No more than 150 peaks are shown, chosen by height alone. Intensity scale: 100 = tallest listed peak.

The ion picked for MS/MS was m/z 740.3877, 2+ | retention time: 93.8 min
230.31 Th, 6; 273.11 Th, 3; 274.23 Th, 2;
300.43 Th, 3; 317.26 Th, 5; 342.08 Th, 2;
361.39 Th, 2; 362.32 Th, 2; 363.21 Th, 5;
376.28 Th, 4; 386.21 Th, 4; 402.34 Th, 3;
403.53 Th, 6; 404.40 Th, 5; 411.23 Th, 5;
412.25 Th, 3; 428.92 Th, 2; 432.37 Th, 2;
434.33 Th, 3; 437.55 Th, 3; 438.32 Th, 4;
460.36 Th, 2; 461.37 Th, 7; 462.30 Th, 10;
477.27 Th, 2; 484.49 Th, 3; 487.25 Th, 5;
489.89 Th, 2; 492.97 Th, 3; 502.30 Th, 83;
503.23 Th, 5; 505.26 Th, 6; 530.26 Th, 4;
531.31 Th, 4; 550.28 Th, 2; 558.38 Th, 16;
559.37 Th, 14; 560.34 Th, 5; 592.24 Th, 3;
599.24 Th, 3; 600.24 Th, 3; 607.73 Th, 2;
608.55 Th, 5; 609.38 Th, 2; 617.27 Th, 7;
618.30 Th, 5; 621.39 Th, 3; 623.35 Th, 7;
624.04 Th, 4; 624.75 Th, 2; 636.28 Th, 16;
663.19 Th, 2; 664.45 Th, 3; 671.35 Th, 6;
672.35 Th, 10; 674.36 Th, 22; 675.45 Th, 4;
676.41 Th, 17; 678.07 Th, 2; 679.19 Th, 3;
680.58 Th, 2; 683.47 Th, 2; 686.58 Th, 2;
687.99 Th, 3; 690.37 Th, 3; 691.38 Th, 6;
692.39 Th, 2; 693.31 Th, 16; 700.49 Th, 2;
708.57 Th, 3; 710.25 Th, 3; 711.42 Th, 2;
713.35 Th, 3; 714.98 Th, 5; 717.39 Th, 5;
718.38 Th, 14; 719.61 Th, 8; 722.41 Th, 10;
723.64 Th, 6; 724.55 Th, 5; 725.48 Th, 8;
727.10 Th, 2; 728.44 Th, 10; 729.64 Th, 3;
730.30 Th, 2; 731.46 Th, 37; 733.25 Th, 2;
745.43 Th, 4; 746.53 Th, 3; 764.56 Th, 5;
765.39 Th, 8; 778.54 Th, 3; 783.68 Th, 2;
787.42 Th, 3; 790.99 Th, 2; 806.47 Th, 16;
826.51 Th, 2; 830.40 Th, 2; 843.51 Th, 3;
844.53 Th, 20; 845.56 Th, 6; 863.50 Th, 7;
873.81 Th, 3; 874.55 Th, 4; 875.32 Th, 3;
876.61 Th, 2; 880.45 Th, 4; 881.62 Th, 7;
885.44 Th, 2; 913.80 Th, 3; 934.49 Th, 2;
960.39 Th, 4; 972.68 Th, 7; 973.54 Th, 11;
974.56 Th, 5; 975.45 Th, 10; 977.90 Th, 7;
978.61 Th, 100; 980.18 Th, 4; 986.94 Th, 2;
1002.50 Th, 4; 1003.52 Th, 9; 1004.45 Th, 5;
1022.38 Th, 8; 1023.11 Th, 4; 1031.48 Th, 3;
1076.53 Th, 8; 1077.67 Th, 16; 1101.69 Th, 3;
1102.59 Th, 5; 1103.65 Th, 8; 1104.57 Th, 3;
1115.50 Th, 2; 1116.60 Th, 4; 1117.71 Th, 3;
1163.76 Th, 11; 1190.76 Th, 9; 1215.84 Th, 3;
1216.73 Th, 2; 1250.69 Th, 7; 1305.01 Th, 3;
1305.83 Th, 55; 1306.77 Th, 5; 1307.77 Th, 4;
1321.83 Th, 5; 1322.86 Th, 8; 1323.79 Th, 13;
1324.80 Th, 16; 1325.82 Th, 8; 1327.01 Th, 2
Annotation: y4 at 502.30; y6 +GD at 674.36; y7 +L at 787.42; y8 +G at 844.53; y9 +M at 975.45; y10 +T at 1076.53; y11 +S at 1163.76; b1 +(+229.16)-S at 317.26; b3 +ST at 505.26; b4 +M at 636.28; b5 +G at 693.31; b6 +L at 806.47; b7 +G at 863.50; b8 +D at 978.61; b9 +V at 1077.67; b10 +I at 1190.76; b11 +D at 1305.83; y8-H2O at 826.51; b3-H2O at 487.25; a2 at 376.28; precursor-H2O(2+) at 731.46; y4 isotope at 503.23; b11 isotope at 1306.77
Likeliest peptide: (+229.16)-SSTMGLGDVIDR
Reliability: 0.99
Lower-ranked matches: nothing close
Formula: C58[13C]4H107N16[15N]O22S | Precursor mass error: +0.4 ppm | Share of listed intensity explained: 44% | Cleavages seen: 11 of 11 | Source protein: PPM-type phosphatase domain-containing protein (PAPYR_5329, A0ABQ8UMV2) | Position in protein: 191-202 | Taxon: Paratrimastix pyriformis | Precursor neutral mass: 1478.761 Da

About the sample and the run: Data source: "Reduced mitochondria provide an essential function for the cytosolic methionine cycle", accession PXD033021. Origin (species): Paratrimastix pyriformis. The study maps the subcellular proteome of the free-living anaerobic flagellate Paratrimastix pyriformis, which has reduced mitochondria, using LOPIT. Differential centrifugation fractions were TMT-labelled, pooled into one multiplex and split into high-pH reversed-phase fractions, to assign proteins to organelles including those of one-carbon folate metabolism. Conditions of this sample: material: cells; tmt channels: differential centrifugation subcellular fractions (LOPIT). Proteolysis was carried out with trypsin. Peptides were fragmented with CID and the spectra were recorded on Orbitrap Fusion. Fragment m/z values are accurate only to about 0.5.